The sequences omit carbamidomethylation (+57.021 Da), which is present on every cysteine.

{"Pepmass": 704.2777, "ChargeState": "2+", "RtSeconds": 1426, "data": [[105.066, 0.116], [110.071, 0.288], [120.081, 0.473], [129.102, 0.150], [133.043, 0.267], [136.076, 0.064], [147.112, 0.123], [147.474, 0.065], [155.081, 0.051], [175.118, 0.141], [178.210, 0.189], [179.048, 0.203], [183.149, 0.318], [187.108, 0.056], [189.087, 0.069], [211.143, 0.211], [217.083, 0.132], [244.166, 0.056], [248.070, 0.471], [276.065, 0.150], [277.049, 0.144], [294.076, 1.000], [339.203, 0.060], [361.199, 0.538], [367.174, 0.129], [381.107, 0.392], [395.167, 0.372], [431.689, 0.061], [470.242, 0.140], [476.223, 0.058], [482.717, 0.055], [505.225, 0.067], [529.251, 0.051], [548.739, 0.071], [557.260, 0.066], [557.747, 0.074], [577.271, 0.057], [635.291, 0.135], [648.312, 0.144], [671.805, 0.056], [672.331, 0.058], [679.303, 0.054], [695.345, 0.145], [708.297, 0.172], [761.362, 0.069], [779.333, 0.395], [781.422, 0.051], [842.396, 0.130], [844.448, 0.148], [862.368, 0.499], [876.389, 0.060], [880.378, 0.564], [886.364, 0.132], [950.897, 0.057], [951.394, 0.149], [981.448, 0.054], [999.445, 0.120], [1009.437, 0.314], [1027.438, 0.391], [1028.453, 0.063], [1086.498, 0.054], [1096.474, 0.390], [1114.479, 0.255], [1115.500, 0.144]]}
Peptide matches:
- DAAHPSEATFSCD - near certain
Molecular formula: C57H82N16O24S; Monoisotopic mass: 1406.5409 Da; Share of listed intensity explained: 63%; Bonds covered: 6 of 12; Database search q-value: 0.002; Observed mass: 1406.541 Da; Termini: one end was not made by the enzyme; Order not shown by the fragments: D1-H4, P5-E7, C12-D13
Ions assigned: immonium H = 110.071, immonium F = 120.081, immonium C(cam) = 133.043, internal SE-CO = 189.087, internal SE = 217.083, internal SC = 248.070, y2-H2O+ = 276.065, y2+ = 294.076, a4+ = 367.174, y3+ = 381.107, b4+ = 395.167, b9-H2O++ = 431.689, b10-H2O++ = 505.225, b11-H2O++ = 548.739, b11++ = 557.747, b7+ = 708.297, b8+ = 779.333, b9-H2O+ = 862.368, b9+ = 880.378, a10+ = 999.445, b10-H2O+ = 1009.437, b10+ = 1027.438, b10+ isotope = 1028.453, a11+ = 1086.498, b11-H2O+ = 1096.474, b11+ = 1114.479, b11+ isotope = 1115.500

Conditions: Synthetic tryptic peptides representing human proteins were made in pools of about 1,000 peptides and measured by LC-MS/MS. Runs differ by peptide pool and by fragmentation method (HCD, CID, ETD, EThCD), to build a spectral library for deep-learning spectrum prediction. Experimental condition: run type: standard; material: synthetic tryptic peptide pool. The instrument in this experiment was Orbitrap Fusion ETD; ions were fragmented by HCD. Sample: chemically synthesised peptides.